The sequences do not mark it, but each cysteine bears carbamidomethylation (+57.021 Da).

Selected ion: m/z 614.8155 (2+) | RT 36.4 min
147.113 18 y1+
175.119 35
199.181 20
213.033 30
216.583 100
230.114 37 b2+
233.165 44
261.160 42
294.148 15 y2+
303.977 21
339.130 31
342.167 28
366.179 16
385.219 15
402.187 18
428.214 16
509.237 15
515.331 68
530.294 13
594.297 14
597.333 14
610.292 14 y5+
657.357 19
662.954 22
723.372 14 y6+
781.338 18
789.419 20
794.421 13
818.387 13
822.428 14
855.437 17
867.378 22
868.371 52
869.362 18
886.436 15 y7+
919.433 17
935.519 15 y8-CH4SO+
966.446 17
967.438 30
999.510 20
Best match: TQLYINTTM(+15.99)K
Probability correct: 0.90
Mods: oxidation on M9
Formula: C53H89N13O18S
Calculated mass: 1227.6169 Da
Protein match: Reticulon (rtn1a, Q4G5V7)
Position in protein: 722-731
Taxon: Danio rerio
Neutral mass: 1227.616 Da
Order not shown by the fragments: T1-Q2, N6-T8

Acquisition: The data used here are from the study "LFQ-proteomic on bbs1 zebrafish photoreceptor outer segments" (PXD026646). This one is from Danio rerio. Sample details: material: photoreceptor outer segments (retina); genotype: wild type sibling; time: adult, 5 months; extract: sucrose gradient enriched outer segments. Digested with trypsin. For these measurements the instrument was Q Exactive HF and fragmentation was done by HCD.